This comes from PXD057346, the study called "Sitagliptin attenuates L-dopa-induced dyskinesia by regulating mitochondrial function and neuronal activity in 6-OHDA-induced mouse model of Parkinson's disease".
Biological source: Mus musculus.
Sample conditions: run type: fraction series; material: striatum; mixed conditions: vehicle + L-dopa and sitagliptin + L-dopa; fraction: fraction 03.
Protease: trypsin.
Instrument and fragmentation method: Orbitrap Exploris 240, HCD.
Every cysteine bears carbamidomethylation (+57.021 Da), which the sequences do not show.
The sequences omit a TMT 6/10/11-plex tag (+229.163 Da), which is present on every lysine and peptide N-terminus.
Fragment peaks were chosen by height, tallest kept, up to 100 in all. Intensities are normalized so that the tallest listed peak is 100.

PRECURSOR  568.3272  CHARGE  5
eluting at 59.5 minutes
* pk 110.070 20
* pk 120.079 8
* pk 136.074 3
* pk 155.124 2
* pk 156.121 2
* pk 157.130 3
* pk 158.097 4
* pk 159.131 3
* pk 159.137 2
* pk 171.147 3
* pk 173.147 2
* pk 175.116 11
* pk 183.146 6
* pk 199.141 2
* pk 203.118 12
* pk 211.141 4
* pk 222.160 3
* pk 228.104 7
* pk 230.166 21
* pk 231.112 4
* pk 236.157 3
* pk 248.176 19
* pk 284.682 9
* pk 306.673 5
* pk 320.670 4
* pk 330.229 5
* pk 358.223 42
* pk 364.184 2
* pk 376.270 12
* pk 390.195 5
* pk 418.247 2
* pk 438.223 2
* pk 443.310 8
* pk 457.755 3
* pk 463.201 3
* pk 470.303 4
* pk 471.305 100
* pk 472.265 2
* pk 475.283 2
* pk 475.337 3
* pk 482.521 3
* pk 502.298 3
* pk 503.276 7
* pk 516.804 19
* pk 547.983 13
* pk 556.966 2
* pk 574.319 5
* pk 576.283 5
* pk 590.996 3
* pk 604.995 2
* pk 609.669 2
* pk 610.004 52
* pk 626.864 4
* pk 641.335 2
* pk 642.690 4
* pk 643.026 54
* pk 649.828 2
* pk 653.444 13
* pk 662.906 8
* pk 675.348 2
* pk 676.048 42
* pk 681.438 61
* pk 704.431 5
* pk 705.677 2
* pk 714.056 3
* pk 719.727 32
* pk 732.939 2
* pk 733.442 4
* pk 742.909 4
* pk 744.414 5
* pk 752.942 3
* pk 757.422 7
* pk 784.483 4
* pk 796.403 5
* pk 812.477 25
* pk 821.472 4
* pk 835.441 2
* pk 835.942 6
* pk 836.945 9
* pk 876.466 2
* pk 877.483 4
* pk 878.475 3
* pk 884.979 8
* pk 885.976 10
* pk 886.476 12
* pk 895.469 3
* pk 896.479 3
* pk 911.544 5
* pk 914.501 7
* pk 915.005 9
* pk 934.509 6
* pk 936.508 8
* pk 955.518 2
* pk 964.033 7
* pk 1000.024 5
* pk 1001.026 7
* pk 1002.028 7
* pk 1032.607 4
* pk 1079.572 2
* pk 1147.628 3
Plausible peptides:
  QLPLMVVGEHKDKVIQCR [99%]
Monoisotopic mass: 2836.6388 Da
Precursor error: -13.8 ppm
Share of listed intensity explained: 70%
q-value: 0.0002
From protein: WD repeat-containing protein 47 (Wdr47, Q8CGF6)
Location: 879-896
Observed mass: 2836.600 Da
Peaks accounted for:
* 175.116 = y1 +R
* 463.201 = y3 +QC
* 576.283 = y4 +I
* 675.348 = y5 +V
* 1032.607 = y6 +K
* 516.804 = y6++
* 1147.628 = y7 +D
* 574.319 = y7++
* 752.942 = y8++ +K
* 502.298 = y8+++
* 821.472 = y9++ +H
* 547.983 = y9+++
* 590.996 = y10+++ +E
* 914.501 = y11++ +G
* 610.004 = y11+++
* 964.033 = y12++ +V
* 643.026 = y12+++
* 676.048 = y13+++ +V
* 719.727 = y14+++ +M
* 757.422 = y15+++ +L
* 358.223 = b1 +Q
* 471.305 = b2 +L
* 681.438 = b4 +PL
* 812.477 = b5 +M
* 911.544 = b6 +V
* 877.483 = y10-NH3++
* 955.518 = y12-NH3++
* 330.229 = a1
* 443.310 = a2
* 653.444 = a4
* 784.483 = a5
* 171.147 = int. VV-CO
* 183.146 = int. LP-CO
* 199.141 = int. VV
* 203.118 = int. MV-CO
* 211.141 = int. LP
* 231.112 = int. MV
* 110.070 = Imm-H
* 230.166 = cleaved tag
* 915.005 = y11++ 13C